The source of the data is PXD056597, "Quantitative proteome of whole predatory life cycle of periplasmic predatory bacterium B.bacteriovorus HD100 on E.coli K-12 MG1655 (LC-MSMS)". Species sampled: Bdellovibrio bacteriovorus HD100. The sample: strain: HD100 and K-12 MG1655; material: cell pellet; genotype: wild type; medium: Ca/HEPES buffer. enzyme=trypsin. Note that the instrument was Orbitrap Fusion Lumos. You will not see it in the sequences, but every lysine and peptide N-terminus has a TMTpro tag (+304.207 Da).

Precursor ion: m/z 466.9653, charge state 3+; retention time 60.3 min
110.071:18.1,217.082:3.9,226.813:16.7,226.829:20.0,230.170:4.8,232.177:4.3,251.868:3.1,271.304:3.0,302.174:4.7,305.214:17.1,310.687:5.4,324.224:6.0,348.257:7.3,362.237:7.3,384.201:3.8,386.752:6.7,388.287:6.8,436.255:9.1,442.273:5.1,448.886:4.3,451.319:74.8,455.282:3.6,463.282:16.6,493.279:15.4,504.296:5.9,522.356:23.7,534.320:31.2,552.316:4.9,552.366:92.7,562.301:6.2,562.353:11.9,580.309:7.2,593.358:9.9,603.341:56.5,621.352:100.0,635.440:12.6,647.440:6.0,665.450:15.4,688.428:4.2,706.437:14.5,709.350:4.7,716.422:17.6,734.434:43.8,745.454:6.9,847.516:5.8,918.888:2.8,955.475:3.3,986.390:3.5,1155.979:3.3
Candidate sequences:
#1 GTASLLTK (firm)
Mods: only the fixed ones; Elemental formula: C50[13C]14H113N11[15N]4O18; Precursor error: +0.1 ppm; Intensity explained: 68%; Backbone bonds with an ion: 7 of 7; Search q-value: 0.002; Protein: Adenylate cyclase (cyaA, Q6MNW4); Protein positions: 68-75; Taxon: Bdellovibrio bacteriovorus; Measured neutral mass: 1397.874 Da; Stretches of unproven order: none
What each peak is: y1 at 451.319; y2 at 552.366; y3 at 665.450; b1 at 362.237; b2 at 463.282; b3 at 534.320; b4 at 621.352; b5 at 734.434; b6 at 847.516; y3-18 at 647.440; y3-18^2 at 324.224; b4-18 at 603.341; b5-18 at 716.422; a4 at 593.358; a5 at 706.437; intact tag at 305.214